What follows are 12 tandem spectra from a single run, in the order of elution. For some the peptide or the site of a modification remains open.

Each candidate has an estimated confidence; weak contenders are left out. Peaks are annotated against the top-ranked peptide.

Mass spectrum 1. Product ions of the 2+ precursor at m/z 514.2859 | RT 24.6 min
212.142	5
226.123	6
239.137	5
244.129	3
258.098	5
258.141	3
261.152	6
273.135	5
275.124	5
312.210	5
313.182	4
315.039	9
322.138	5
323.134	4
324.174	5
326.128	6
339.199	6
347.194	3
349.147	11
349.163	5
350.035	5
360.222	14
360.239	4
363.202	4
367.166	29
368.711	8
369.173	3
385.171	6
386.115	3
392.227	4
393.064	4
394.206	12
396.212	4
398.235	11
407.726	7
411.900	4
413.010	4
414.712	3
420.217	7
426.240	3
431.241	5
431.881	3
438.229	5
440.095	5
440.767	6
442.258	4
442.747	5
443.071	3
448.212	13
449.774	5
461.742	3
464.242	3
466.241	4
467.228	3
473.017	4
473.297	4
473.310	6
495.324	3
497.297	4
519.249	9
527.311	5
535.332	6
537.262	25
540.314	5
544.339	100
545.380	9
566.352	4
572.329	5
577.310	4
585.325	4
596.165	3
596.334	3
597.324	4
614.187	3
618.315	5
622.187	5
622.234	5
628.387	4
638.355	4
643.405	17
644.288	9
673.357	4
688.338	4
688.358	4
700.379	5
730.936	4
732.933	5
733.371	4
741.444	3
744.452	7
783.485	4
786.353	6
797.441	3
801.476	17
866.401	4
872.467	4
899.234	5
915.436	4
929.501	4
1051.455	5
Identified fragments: {"y2-17": 244.129, "internal GTV": 258.141, "y2": 261.152, "y3": 360.222, "b4-18": 367.166, "b4": 385.171, "internal ALVN": 398.235, "y9-18^2+": 440.767, "y9^2+": 449.774, "y4": 473.310, "y5-17": 527.311, "b6-18": 537.262, "y5": 544.339, "y6": 643.405, "y7": 744.452, "y8-18": 783.485, "y8": 801.476}
Top hit: EPGTVALVNK 0.99

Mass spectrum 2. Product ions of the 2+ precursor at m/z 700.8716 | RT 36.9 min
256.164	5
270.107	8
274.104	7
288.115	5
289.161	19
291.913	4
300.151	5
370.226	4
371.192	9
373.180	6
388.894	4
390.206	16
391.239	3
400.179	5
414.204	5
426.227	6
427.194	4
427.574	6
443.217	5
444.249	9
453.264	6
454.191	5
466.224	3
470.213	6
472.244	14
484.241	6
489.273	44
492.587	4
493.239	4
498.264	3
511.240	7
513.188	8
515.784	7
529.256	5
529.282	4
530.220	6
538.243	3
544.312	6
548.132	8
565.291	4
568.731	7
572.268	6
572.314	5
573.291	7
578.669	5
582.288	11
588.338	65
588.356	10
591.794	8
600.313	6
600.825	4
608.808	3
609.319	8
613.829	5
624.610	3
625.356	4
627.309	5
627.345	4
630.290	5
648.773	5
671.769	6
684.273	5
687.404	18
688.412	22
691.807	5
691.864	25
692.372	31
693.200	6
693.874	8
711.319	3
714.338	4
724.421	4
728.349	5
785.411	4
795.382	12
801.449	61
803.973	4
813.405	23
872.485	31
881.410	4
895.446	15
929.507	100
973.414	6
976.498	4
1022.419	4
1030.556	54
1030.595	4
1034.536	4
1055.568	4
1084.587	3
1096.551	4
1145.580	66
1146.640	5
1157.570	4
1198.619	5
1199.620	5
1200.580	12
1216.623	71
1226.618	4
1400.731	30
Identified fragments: {"b3": 256.164, "internal ADT-18": 270.107, "internal ADT": 288.115, "y3": 289.161, "internal IAD": 300.151, "b4": 371.192, "y4-17": 373.180, "y4": 390.206, "b5": 472.244, "y5": 489.273, "b6-18": 511.240, "y11^2+": 515.784, "b6": 529.256, "y12^2+": 573.291, "b7-18": 582.288, "y6": 588.338, "y13-17^2+": 600.313, "y13^2+": 608.808, "y7": 687.404, "parent-18^2+": 691.864, "parent-17^2+": 692.372, "b8": 714.338, "a9": 785.411, "b9-18": 795.382, "y8": 801.449, "b9": 813.405, "y9": 872.485, "b10-17": 895.446, "y10": 929.507, "y11": 1030.556, "y12": 1145.580, "y13-18": 1198.619, "y13-17": 1199.620, "y13": 1216.623, "b14": 1226.618, "parent": 1400.731}
Top hit: AIADTGANVVVTGGR 0.99

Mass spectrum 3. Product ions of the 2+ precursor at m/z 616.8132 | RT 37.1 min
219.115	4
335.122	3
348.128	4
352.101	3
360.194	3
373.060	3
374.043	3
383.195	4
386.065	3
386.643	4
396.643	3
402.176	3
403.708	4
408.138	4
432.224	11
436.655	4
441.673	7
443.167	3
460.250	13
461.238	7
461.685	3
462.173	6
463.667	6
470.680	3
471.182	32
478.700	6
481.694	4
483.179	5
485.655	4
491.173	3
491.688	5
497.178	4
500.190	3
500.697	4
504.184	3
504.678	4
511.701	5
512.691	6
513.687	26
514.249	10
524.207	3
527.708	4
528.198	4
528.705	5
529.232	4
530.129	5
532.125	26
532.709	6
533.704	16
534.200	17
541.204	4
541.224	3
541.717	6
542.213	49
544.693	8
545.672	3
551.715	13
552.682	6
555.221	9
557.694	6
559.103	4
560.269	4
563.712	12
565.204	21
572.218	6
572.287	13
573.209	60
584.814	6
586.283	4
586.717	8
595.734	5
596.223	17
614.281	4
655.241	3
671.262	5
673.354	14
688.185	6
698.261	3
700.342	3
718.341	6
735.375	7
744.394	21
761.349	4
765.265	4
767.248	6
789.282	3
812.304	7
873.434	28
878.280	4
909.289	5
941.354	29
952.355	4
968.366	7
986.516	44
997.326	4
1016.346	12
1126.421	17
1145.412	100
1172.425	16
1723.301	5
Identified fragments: {"a2": 219.115, "b3": 360.194, "y4": 432.224, "b5": 560.269, "parent-64^2+": 584.814, "b6": 673.354, "y7": 744.394, "y8": 873.434, "y9": 986.516}
Top hit: M(+15.99)VLEALQAGER 0.90

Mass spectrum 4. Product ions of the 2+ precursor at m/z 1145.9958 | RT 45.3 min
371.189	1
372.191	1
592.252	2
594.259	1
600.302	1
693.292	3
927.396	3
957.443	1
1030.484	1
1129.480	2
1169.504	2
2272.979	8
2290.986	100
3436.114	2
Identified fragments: {"b4": 371.189, "y5": 592.252, "b6": 600.302, "y6": 693.292, "y8": 927.396, "y10": 1169.504, "parent": 2290.986}
Top hit: VDGVTQSSSNFQNSFTDQDSK 0.90

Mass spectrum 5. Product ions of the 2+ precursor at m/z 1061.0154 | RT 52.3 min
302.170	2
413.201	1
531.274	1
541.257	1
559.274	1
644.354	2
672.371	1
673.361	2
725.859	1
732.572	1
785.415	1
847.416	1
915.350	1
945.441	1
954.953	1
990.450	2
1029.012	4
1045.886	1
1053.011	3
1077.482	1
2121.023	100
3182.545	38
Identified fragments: {"b3": 302.170, "b4-18": 413.201, "a5": 531.274, "b5-18": 541.257, "b5": 559.274, "y17-17^2+": 945.441, "y8": 990.450, "y9": 1077.482}
Top hit: TLSEQLSAITSTHTM(+15.99)EVEK 0.60

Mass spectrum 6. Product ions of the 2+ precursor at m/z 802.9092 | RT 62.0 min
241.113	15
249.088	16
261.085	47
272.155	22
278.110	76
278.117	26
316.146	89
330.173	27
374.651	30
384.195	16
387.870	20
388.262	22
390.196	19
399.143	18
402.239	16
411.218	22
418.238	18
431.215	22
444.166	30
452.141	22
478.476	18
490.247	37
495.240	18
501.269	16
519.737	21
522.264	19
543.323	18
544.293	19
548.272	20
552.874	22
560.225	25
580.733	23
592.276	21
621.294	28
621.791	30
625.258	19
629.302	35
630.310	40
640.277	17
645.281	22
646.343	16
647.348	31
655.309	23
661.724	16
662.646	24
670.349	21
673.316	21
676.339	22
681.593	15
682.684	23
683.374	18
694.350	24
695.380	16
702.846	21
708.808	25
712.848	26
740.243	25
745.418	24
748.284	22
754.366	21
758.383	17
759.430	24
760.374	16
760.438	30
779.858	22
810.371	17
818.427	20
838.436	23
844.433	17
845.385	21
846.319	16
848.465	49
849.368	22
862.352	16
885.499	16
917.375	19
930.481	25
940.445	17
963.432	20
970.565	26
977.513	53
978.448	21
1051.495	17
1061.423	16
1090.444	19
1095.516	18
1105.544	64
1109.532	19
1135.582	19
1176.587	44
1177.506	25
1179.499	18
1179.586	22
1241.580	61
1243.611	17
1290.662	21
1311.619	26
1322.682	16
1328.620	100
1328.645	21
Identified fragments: {"b3": 316.146, "y3": 388.262, "b4-18": 411.218, "y4": 548.272, "b6": 629.302, "y5": 647.348, "y6": 760.438, "b8": 845.385, "b9-18": 940.445, "y9": 1105.544, "y10": 1176.587}
Top hit: SEVLAEESIVC(+57.02)LQK 0.90

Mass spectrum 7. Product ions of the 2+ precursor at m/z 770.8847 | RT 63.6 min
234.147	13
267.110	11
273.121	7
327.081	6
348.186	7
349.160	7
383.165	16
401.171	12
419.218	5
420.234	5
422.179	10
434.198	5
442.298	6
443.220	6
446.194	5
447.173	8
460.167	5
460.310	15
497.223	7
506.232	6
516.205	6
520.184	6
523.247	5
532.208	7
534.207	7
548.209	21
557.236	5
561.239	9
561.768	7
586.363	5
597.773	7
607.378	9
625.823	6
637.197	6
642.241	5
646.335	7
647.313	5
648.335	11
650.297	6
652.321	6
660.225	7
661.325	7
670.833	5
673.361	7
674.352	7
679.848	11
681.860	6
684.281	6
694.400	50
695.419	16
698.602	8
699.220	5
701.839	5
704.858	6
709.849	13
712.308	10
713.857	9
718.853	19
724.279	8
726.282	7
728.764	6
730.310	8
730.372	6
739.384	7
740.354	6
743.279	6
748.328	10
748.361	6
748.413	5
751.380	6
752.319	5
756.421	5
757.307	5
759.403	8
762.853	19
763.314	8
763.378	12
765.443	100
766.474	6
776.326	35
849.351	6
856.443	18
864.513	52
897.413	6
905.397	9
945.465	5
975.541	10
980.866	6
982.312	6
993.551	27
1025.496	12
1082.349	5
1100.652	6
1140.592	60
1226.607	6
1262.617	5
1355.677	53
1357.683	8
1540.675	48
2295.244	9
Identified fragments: {"y2": 234.147, "b3": 273.121, "internal SFL": 348.186, "b4-18": 383.165, "b4": 401.171, "y4-18": 442.298, "y4": 460.310, "b5": 548.209, "y5": 607.378, "y11-18^2+": 625.823, "b6-17": 660.225, "y13-64^2+": 681.860, "y6": 694.400, "y13-18^2+": 704.858, "y13^2+": 713.857, "a7": 748.328, "y7-17": 748.413, "y7": 765.443, "b7": 776.326, "y8": 864.513, "y9-18": 975.541, "y9": 993.551, "y10": 1140.592, "y12": 1355.677}
Top hit: NASQM(+15.99)EVASFLLSK 0.99

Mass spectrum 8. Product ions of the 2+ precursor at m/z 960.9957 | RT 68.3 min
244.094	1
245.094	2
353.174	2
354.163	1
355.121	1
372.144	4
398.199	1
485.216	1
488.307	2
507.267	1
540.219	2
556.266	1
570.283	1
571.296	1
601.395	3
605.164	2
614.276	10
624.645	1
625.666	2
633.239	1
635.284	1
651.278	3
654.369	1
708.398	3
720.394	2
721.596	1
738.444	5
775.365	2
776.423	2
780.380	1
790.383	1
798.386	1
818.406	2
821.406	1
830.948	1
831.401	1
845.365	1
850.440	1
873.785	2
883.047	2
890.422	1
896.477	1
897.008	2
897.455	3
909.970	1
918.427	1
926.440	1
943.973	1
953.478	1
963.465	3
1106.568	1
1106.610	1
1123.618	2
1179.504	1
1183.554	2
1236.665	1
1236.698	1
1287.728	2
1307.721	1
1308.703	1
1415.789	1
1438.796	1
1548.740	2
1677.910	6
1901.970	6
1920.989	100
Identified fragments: {"b2": 244.094, "b3-17": 355.121, "b3": 372.144, "y4": 488.307, "y5": 601.395, "b5": 614.276, "y11^2+": 654.369, "y6": 738.444, "b7-18": 780.380, "b7": 798.386, "y14-17^2+": 830.948, "b14^2+": 831.401, "b8": 926.440, "y9-17": 1106.568, "y9": 1123.618, "b10": 1183.554, "y10": 1236.698, "y11": 1307.721, "b13": 1548.740, "y14": 1677.910, "parent": 1920.989}
Top hit: DQQLEALQQEHLDLLK 0.99

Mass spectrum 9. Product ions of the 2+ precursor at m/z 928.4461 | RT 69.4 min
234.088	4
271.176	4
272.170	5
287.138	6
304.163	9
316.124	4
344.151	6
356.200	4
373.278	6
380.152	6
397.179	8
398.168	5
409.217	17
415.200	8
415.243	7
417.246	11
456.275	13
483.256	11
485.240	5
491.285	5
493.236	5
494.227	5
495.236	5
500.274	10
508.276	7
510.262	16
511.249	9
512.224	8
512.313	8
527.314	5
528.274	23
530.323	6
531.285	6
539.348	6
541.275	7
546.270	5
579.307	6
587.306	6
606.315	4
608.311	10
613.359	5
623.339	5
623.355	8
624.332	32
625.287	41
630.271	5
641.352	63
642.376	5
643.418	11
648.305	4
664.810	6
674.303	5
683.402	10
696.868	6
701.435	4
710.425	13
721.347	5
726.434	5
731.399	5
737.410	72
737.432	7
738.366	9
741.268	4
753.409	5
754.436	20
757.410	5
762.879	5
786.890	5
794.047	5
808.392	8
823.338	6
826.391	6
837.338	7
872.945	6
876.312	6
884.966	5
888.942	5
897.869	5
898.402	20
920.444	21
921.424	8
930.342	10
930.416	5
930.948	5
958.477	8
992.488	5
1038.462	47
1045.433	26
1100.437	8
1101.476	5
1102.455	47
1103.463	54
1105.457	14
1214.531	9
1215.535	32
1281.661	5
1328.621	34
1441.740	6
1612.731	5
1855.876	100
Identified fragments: {"b3": 287.138, "internal NTQ": 344.151, "b4-18": 397.179, "b4-17": 398.168, "y3": 409.217, "internal TQLL": 456.275, "y4-17": 493.236, "a5": 500.274, "y4": 510.262, "b5-17": 511.249, "b5": 528.274, "a6": 613.359, "b6-18": 623.355, "b6-17": 624.332, "y5": 625.287, "b6": 641.352, "y11^2+": 664.810, "y6-17": 721.347, "b7-17": 737.410, "y6": 738.366, "b7": 754.436, "y7": 898.402, "b9": 958.477, "y9-64": 1038.462, "y8": 1045.433, "y9": 1102.455, "y9 isotope": 1103.463, "y10": 1215.535, "y11": 1328.621, "parent": 1855.876}
Top hit: ANTQLLLGM(+15.99)C(+57.02)LDTYAR 0.99

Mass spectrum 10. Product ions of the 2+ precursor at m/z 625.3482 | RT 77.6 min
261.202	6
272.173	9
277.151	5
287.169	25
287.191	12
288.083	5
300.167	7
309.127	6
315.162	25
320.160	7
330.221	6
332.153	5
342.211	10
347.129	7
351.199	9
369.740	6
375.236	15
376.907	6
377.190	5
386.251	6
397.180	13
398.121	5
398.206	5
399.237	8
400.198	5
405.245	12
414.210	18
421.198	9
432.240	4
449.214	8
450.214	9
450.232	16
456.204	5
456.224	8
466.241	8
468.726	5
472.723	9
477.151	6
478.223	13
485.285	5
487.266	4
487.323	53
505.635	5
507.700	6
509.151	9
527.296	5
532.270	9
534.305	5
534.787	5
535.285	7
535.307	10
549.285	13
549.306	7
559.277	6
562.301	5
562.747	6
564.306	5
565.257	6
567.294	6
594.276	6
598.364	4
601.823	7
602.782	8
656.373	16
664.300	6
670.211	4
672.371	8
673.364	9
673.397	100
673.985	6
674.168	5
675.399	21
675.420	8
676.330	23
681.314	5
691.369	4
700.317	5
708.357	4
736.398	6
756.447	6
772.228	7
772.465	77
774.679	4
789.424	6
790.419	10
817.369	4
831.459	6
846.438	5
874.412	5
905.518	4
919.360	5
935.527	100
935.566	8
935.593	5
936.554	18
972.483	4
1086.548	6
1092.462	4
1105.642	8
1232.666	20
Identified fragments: {"a4": 287.169, "b4": 315.162, "internal VWI": 399.237, "internal WIN": 414.210, "internal YVW": 449.214, "a5": 450.232, "b5": 478.223, "y4": 487.323, "internal WINL": 527.296, "b6-18": 559.277, "internal LYVW": 562.301, "y5-17": 656.373, "y5": 673.397, "y6": 772.465, "y7": 935.527, "b9-18": 972.483, "b10-17": 1086.548, "y9": 1105.642}
Top hit: GSGLYVWINLK 0.99

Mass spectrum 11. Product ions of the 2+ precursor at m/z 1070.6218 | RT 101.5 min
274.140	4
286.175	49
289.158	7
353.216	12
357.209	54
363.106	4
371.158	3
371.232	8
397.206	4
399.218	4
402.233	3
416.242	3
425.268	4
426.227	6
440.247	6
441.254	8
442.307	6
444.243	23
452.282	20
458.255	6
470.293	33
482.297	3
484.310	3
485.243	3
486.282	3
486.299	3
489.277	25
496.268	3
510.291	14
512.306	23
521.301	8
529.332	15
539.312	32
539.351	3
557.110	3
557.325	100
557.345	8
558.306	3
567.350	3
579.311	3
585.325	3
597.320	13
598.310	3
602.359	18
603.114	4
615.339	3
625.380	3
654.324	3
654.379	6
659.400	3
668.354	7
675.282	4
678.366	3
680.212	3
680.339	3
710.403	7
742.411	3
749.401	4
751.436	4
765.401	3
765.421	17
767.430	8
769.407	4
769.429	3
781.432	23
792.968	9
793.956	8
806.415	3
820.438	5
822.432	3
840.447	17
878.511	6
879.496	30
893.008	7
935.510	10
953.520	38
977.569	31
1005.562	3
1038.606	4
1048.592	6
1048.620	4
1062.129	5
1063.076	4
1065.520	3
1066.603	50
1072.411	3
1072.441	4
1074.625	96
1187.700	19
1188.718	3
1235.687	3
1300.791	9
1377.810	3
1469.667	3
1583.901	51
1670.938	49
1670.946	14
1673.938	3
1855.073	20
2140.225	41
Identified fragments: {"b3": 286.175, "y2": 289.158, "b4": 357.209, "internal PADL": 397.206, "b5-18": 452.282, "b5": 470.293, "y4": 489.277, "internal PADLL": 510.291, "a6": 529.332, "b6-18": 539.312, "b6": 557.325, "y5-17": 585.325, "y5": 602.359, "b7": 654.379, "y6": 765.421, "b9-18": 822.432, "b9": 840.447, "y7": 878.511, "b10-18": 935.510, "b10": 953.520, "y8": 977.569, "b11-18": 1048.592, "b11": 1066.603, "y9": 1074.625, "y10": 1187.700, "y11": 1300.791, "y14": 1583.901, "y15": 1670.946, "y17": 1855.073, "parent": 2140.225}
Top hit: SVVALSPADLLPVLYLSLNR 0.99

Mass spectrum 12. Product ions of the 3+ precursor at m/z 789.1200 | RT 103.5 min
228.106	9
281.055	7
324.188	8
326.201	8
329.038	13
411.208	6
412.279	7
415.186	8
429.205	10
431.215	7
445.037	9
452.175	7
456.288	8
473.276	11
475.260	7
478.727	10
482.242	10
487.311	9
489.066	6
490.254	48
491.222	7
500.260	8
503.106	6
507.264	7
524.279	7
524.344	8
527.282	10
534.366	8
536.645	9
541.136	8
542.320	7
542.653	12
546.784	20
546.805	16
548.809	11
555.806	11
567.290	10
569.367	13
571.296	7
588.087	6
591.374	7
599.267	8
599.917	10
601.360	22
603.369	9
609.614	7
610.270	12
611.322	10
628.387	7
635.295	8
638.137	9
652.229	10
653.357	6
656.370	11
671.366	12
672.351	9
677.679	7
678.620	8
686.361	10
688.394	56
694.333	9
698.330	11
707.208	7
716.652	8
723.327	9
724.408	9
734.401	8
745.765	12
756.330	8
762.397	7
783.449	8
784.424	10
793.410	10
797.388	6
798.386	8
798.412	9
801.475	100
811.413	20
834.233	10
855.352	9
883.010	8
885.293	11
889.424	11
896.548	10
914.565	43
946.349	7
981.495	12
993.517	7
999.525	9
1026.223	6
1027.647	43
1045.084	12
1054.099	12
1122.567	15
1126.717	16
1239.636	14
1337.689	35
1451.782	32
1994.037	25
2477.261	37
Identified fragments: {"internal LSNN": 429.205, "y4": 487.311, "y5": 601.360, "y11^2+": 628.387, "y6-17": 671.366, "y6": 688.394, "b7": 698.330, "parent-17^3+": 783.449, "b8-18": 793.410, "y7": 801.475, "b8": 811.413, "y8-18": 896.548, "y8": 914.565, "y9": 1027.647, "y10": 1126.717, "b12": 1239.636, "b14": 1451.782}
Top hit: IPEDVSGLVSLEVLILSNNLLK 0.90

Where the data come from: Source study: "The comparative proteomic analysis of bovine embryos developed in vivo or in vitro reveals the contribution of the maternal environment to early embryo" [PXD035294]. The material is from Bos taurus. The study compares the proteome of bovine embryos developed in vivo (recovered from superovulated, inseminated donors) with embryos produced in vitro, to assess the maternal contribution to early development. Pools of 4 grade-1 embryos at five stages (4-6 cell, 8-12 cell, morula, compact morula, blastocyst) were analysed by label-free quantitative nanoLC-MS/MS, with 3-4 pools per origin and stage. Experimental condition: material: pool of 4 embryos; time: 4-6 cell stage. Enzyme: trypsin. Data were collected on timsTOF.